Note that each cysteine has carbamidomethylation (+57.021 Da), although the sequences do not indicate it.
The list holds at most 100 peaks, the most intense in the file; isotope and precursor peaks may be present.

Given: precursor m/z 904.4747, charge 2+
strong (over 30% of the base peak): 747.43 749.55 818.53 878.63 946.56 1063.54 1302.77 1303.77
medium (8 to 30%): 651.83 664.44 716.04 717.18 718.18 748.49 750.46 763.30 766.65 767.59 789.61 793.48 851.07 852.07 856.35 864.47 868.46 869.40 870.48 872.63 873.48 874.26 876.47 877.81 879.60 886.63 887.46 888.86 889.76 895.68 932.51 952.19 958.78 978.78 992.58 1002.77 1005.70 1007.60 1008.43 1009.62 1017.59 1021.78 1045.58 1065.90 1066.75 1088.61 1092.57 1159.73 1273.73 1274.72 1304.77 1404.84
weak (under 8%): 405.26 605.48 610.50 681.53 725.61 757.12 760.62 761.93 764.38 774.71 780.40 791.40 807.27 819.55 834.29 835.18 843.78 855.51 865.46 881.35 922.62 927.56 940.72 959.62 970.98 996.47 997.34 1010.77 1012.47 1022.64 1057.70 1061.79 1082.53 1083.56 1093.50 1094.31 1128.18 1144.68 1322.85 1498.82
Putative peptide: YLTKPLSEIVSGDTER [very likely, 90%]
Chemical formula: C79H130N20O28 | Theoretical neutral mass: 1806.9363 Da | Precursor mass error: -0.8 ppm | Intensity explained: 24% | Bonds covered: 9 of 15 | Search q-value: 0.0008 | Protein match: Histone deacetylase interacting domain-containing protein (CHLRE_03g180800v5, A0A2K3DXQ9) | Position in protein: 373-388 | Neutral mass: 1806.935 Da
Peak annotations:
ion	m/z
y3	405.26
y12++	651.83
y6	664.44
y13++	716.04
y7	763.30
y7 13C	764.38
y14++	766.65
y8	876.47
p-H2O++	895.68
b8	932.51
y9	1005.70
b9	1045.58
y10	1092.57
b10	1144.68
y12	1302.77
y12 13C	1303.77

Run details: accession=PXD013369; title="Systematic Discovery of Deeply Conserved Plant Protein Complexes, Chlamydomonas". The sample was obtained from Chlamydomonas reinhardtii. Experimental condition: run type: fraction series; strain: UTEX 2337 (cell wall-less); material: whole cells; extract: nuclear extract (CelLytic PN kit); method: size exclusion fractionation (BioSep-SEC-s4000), Orbitrap Fusion; fraction: 27. Protease used: trypsin. Fragment masses are of low resolution, good to about 0.5 m/z.